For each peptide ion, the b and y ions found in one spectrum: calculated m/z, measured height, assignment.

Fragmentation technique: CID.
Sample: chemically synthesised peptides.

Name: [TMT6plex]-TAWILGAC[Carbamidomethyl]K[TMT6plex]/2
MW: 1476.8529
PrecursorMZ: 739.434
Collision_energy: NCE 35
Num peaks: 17
331.218 21 b1
332.686 1 y4^2+
376.276 15 y1
402.255 34 b2
536.306 31 y2
588.334 72 b3
607.344 19 y3
664.365 100 y4
701.418 80 b4
777.449 90 y5
814.502 64 b5
871.524 15 b6
890.533 49 y6
942.561 19 b7
1076.612 41 y7
1102.592 8 b8
1147.650 30 y8

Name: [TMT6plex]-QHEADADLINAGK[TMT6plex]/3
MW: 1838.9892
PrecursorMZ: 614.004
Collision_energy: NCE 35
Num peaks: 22
309.692 1 y4^2+
358.229 1 b1
366.234 1 y5^2+
376.276 6 y1
405.701 2 b5^2+
433.297 35 y2
441.219 4 b6^2+
495.288 1 b2
498.733 28 b7^2+
504.334 15 y3
555.275 100 b8^2+
573.322 2 y9^2+
618.377 3 y4
668.838 34 b10^2+
695.367 3 b4
704.357 70 b11^2+
731.461 7 y5
732.868 7 b12^2+
844.545 1 y6
996.458 1 b7
1109.542 3 b8
1222.627 1 b9

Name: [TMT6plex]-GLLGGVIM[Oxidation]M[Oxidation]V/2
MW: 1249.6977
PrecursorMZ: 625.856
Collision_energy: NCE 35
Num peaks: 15
265.122 18 y2
287.192 1 b1
400.276 12 b2
412.157 65 y3
513.360 60 b3
525.241 64 y4
570.381 15 b4
681.331 6 y6
726.471 69 b6
738.352 25 y7
839.555 100 b7
851.437 8 y8
964.521 1 y9
986.591 45 b8
1133.626 2 b9

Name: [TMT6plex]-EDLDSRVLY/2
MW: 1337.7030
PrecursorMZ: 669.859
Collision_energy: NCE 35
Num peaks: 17
295.165 2 y2
359.213 3 b1
376.701 1 y6^2+
473.246 13 b6^2+
474.240 22 b2
522.780 15 b7^2+
550.335 3 y4
579.322 45 b8^2+
587.324 12 b3
637.367 100 y5
702.351 95 b4
752.394 2 y6
789.383 1 b5
865.478 14 y7
980.505 4 y8
1044.552 2 b7
1157.636 3 b8

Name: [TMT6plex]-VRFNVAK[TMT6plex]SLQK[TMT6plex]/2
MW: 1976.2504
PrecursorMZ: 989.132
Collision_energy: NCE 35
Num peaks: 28
329.239 5 b1
376.276 48 y1
458.782 2 b6^2+
485.340 10 b2
504.334 26 y2
616.411 5 y7^2+
617.418 21 y3
632.408 3 b3
637.411 17 b7^2+
673.432 5 y8^2+
680.927 22 b8^2+
704.450 38 y4
737.469 21 b9^2+
746.451 17 b4
801.498 100 b10^2+
825.017 16 y10^2+
845.519 16 b5
916.557 19 b6
1061.708 26 y5
1132.745 28 y6
1231.814 12 y7
1273.814 31 b7
1345.857 12 y8
1360.847 19 b8
1473.931 21 b9
1492.925 21 y9
1601.989 41 b10
1649.026 3 y10

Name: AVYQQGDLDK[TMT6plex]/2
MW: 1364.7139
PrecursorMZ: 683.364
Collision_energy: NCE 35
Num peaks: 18
334.176 2 b3
376.276 36 y1
452.750 4 y6^2+
462.235 7 b4
491.303 40 y2
516.780 18 y7^2+
590.293 29 b5
598.311 100 y8^2+
604.387 22 y3
647.315 17 b6
719.414 12 y4
762.342 9 b7
776.435 61 y5
875.426 16 b8
904.494 33 y6
990.453 17 b9
1032.552 5 y7
1195.616 2 y8

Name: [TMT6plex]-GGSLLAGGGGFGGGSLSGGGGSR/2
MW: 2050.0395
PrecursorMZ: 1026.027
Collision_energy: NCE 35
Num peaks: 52
344.213 8 b2
376.194 12 y4
431.245 40 b3
433.215 7 y5
446.218 5 y11^2+
474.728 3 y12^2+
490.237 10 y6
544.329 78 b4
548.263 1 y13^2+
576.773 2 y14^2+
577.269 17 y7
605.284 2 y15^2+
633.795 2 y16^2+
657.413 80 b5
662.305 2 y17^2+
690.353 8 y8
697.824 4 y18^2+
728.450 68 b6
754.366 3 y19^2+
777.385 11 y9
785.472 19 b7
810.908 5 y20^2+
834.406 15 y10
842.493 18 b8
854.424 6 y21^2+
882.935 3 y22^2+
891.428 13 y11
899.515 13 b9
948.449 45 y12
956.536 20 b10
1095.518 12 y13
1103.605 27 b11
1152.539 17 y14
1160.626 15 b12
1209.561 21 y15
1217.648 9 b13
1266.582 34 y16
1274.669 9 b14
1323.604 100 y17
1361.701 15 b15
1394.641 93 y18
1474.785 17 b16
1507.725 40 y19
1561.817 9 b17
1618.839 3 b18
1620.809 11 y20
1675.860 8 b19
1707.841 8 y21
1732.882 1 b20
1764.862 8 y22
1789.903 3 b21
1876.935 10 b22

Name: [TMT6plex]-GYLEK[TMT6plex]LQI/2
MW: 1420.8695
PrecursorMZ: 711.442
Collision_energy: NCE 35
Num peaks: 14
287.192 4 b1
450.255 10 b2
525.323 37 b5^2+
563.339 9 b3
568.350 23 y7^2+
581.865 43 b6^2+
645.895 100 b7^2+
692.382 18 b4
730.502 16 y4
859.545 11 y5
972.629 12 y6
1049.640 3 b5
1135.692 7 y7
1162.724 4 b6